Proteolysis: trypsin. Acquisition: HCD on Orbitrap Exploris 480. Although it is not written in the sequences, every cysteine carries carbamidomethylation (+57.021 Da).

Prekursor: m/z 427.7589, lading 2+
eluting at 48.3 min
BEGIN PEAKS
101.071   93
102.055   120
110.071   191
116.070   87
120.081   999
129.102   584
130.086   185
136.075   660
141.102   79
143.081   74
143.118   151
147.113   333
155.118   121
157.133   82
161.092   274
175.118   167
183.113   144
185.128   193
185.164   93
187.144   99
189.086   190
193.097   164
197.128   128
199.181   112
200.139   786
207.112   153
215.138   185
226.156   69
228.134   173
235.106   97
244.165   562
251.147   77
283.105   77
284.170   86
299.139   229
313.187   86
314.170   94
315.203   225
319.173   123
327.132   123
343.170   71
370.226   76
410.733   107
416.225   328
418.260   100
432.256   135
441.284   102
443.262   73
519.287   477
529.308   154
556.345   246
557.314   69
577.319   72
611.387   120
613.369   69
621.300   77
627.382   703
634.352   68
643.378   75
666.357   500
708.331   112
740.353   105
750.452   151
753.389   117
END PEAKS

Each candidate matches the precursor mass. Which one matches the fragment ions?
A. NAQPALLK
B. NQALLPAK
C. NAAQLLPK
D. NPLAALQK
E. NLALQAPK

Best fit: E

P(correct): 99%
Fragment matches: imm(Q) at 101.07, y1-H2O at 129.10, y1-NH3 at 130.09, y1 at 147.11, a2 at 200.14, y2-H2O at 226.16, b2 at 228.13, y2 at 244.17, internal ALQ at 313.19, y3 at 315.20, y4 at 443.26, y5 at 556.35, y6 at 627.38
Looks chimeric with: TSFSLSGR (2+), giving y1 at 175.12, b2 at 189.09, y3 at 319.17, y4 at 432.26, y5 at 519.29, y6 at 666.36, y7 at 753.39